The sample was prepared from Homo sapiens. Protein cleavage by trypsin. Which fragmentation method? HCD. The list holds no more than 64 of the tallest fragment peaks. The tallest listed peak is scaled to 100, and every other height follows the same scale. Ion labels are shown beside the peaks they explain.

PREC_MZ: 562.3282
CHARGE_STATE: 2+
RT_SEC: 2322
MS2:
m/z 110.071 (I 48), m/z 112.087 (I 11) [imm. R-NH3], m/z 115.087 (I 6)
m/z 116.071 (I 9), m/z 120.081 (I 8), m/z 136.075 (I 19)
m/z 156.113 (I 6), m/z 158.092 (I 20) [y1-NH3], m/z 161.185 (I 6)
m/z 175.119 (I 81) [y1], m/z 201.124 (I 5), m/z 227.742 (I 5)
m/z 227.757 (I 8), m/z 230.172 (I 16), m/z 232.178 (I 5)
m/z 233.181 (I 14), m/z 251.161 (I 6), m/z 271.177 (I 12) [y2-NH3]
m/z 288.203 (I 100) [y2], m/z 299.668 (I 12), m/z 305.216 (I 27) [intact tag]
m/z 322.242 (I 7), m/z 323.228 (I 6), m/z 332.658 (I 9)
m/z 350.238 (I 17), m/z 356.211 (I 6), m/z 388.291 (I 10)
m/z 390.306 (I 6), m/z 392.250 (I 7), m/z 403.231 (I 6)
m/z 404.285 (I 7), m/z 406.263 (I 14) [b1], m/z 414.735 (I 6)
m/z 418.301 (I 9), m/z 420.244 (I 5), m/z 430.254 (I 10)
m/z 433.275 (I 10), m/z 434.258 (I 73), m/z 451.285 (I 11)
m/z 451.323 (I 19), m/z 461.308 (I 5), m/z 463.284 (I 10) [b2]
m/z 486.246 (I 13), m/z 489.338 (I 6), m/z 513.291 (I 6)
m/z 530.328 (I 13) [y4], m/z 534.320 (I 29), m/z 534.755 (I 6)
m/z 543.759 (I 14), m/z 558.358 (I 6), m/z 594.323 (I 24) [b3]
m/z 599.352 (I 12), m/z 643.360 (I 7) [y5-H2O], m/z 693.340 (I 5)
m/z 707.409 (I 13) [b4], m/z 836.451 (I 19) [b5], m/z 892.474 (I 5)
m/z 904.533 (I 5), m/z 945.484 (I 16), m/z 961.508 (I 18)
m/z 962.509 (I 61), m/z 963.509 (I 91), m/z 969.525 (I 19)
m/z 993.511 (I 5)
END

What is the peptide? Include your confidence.
[TMTpro]-TGMLELR
P(correct): 99%

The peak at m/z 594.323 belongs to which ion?
You are looking at b3 at m/z 594.323, which corresponds to the first 3 residues (TGM), charge 1+.

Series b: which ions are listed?
b1, b2, b3, b4 and b5.